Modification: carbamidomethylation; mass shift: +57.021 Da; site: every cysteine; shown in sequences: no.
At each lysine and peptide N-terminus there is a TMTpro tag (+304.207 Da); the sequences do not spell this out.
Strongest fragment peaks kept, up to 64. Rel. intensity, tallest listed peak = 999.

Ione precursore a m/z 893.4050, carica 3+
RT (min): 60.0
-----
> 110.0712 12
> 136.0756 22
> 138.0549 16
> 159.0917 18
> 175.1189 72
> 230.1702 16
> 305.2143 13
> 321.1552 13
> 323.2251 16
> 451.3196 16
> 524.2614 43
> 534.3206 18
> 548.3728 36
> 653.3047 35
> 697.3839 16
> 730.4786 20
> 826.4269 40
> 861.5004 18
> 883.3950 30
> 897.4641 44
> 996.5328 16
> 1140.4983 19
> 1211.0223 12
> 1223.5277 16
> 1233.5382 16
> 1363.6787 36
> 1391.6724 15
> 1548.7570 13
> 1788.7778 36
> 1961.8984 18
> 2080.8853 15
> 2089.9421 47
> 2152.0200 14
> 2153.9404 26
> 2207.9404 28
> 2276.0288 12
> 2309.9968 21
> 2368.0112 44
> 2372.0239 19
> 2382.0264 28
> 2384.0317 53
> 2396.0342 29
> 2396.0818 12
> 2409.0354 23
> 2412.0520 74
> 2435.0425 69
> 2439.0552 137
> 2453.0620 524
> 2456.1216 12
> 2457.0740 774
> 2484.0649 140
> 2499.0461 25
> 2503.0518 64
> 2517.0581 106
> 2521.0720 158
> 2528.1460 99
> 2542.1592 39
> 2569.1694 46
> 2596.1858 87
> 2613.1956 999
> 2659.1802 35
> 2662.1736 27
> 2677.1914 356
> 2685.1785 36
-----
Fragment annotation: -
Peptide matches: unassigned
Measured neutral mass: 2677.193 Da

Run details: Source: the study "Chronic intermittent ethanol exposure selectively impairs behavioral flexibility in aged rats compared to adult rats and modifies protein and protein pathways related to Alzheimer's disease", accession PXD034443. This sample is of Rattus norvegicus origin. The sample: material: hippocampus; time: aged (70 weeks old at start); tmt mix: ethanol gavage and water gavage rats; fraction: 10. The peptides result from digestion with trypsin. Instrument = Q Exactive HF.